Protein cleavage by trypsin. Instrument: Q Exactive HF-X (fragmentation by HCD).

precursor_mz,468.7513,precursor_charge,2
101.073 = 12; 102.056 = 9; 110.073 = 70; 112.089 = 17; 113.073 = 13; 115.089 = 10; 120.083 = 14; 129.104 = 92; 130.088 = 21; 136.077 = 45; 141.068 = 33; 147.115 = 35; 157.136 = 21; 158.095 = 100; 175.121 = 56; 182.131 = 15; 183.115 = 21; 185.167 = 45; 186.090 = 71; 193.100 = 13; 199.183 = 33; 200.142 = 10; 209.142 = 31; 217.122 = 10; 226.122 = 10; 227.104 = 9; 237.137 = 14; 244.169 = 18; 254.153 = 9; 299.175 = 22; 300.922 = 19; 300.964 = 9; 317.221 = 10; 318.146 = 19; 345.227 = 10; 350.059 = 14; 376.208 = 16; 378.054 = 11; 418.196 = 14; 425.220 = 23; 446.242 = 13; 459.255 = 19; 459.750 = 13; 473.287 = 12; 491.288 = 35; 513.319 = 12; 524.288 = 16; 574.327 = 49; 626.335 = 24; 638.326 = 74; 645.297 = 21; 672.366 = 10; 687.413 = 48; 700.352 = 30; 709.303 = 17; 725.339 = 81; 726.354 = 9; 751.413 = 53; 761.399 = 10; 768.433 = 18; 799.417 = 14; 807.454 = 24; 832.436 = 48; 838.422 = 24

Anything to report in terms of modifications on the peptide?
Yes. What should be reported: oxidation on M4.

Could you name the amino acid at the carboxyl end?
K, that is, lysine.

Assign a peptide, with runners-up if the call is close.
NAIM(+15.99)SSGIK
Estimated probability: 99%
Alternative assignments: none found

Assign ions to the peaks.
158.095 (a2+) | 129.104 (y1-H2O+) | 638.326 (y6+) | 186.090 (b2+) | 751.413 (y7+) | 574.327 (y6-CH4SO+) | 687.413 (y7-CH4SO+) | 491.288 (y5+) | 147.115 (y1+) | 299.175 (b3+) | 130.088 (y1-NH3+) | 376.208 (y7++) | 317.221 (y3+)